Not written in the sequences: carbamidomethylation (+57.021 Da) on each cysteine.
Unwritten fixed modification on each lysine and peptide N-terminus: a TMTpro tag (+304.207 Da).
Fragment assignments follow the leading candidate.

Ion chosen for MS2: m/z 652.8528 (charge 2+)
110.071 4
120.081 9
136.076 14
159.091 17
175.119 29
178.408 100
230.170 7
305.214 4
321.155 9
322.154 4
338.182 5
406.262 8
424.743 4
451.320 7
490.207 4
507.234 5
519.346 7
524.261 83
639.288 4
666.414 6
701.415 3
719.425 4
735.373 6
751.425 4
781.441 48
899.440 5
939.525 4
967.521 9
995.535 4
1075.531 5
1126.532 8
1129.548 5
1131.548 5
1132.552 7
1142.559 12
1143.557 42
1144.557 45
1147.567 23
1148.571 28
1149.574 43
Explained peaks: 524.261 [y3], 781.441 [b4], 175.119 [y1], 159.091 [immonium W], 136.076 [immonium Y], 120.081 [immonium F], 967.521 [b5], 321.155 [y2-NH3], 406.262 [b1], 519.346 [b2], 666.414 [b3], 899.440 [y6], 507.234 [y3-NH3], 338.182 [y2], 939.525 [a5], 639.288 [y4], 305.214 [whole tag]
Proposed peptide: TLFDWYR
Estimated probability: 99%
Mods: only the fixed ones | Precursor mass error: +1.9 ppm | Share of listed intensity explained: 41% | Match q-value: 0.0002 | Order not fixed by the main ion series: none

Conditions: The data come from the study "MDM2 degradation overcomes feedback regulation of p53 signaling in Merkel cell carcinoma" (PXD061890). The biological material was derived from Homo sapiens. Digestion of the proteins employed trypsin. The peptide ions were fragmented by HCD; the mass spectrometer was Orbitrap Fusion Lumos.